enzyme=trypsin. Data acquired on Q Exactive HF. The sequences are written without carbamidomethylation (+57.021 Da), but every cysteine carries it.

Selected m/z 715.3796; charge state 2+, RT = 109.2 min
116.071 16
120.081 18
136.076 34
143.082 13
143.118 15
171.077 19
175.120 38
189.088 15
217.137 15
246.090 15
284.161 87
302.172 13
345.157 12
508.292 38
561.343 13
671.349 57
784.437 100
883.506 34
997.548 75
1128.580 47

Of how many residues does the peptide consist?
Residue count: 12.

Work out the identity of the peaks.
m/z 175.120: y1
m/z 508.292: y4
m/z 671.349: y5
m/z 784.437: y6
m/z 883.506: y7
m/z 997.548: y8
m/z 1128.580: y9
m/z 189.088: b2
m/z 302.172: b3
m/z 171.077: b2-18
m/z 284.161: b3-18
m/z 246.090: internal MN
m/z 345.157: internal MNV
m/z 136.076: imm Y

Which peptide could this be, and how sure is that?
STLMNVLYGLYR [99%]

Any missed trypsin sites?
No, none.

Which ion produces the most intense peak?
m/z 784.437 is assigned as y6, that is, the last 6 residues (LYGLYR), charge 1+.